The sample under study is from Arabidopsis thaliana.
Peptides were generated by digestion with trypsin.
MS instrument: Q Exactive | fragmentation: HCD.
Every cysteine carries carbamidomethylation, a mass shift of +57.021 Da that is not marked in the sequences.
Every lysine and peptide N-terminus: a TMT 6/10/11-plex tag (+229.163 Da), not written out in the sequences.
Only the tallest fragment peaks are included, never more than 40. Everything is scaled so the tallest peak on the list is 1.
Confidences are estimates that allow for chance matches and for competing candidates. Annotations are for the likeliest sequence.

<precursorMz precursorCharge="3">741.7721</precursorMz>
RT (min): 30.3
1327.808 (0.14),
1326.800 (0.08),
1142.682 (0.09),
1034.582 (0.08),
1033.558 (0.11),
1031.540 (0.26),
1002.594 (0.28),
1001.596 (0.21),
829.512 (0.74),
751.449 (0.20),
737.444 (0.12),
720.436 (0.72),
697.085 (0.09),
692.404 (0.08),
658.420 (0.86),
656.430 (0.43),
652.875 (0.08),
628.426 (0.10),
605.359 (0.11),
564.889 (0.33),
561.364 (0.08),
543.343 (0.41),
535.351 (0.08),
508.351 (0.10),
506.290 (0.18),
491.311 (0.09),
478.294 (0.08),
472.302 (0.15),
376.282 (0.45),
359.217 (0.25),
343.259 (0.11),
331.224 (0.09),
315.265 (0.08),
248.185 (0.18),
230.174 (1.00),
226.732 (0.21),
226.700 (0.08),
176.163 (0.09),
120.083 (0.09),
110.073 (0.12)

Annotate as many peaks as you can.
- 376.282: y_1 +K
- 561.364: y_3 +GQ
- 658.420: y_4 +P
- 564.889: y_6(2+) +LK
- 359.217: b_1 +E
- 506.290: b_2 +F
- 605.359: b_3 +V
- 1031.540: b_7-CH4SO
- 331.224: a_1
- 478.294: a_2
- 720.436: parent-CH4SO(3+)
- 120.083: imm. F
- 230.174: cleaved tag

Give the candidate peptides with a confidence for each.
- EFVDM[Oxidation]LDLKPGQK (near certain)

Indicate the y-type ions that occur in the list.
y1, y3, y4 and y6.

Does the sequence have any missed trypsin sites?
Missed cleavages: none.